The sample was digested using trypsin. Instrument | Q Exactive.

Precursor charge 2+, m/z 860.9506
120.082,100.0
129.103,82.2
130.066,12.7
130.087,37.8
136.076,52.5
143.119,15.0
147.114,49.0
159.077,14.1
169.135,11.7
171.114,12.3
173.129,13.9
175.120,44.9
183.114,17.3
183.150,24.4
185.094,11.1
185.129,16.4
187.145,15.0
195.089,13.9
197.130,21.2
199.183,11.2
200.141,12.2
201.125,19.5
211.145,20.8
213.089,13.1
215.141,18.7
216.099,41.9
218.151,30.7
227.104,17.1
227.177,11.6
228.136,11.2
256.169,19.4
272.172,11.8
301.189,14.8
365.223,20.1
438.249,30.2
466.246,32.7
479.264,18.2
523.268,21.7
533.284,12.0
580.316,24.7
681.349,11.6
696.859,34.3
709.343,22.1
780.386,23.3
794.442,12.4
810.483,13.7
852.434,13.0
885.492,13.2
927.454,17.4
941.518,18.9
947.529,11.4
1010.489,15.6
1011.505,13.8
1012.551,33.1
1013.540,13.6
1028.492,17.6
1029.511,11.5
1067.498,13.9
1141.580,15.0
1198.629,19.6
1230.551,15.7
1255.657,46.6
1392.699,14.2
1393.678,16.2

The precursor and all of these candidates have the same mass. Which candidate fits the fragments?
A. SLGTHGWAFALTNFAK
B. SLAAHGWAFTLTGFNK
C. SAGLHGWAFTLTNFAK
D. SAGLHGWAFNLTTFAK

Selected: C, SAGLHGWAFTLTNFAK. The counts of b and y ions that match are 8 for A, 2 for B, 21 for C and 17 for D.

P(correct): 99%
Matched peaks: Imm-F (120.08); y1-H2O (129.10); y1-NH3 (130.09); internal GL-CO (143.12); y1 (147.11); b2 (159.08); internal GL (171.11); internal TL-CO (187.15); internal HG (195.09); internal TL-H2O (197.13); y2-H2O (200.14); y2-NH3 (201.13); internal TL (215.14); b3 (216.10); y2 (218.15); y3 (365.22); a5 (438.25); b5 (466.25); y4 (479.26); b6 (523.27); y5 (580.32); a7 (681.35); y12++ (696.86); b7 (709.34); b8 (780.39); y7 (794.44); precursor-NH3++ (852.43); b9 (927.45); y8 (941.52); b10-H2O (1010.49); y9 (1012.55); b10 (1028.49); b11 (1141.58); y10 (1198.63); y11 (1255.66); y12 (1392.70)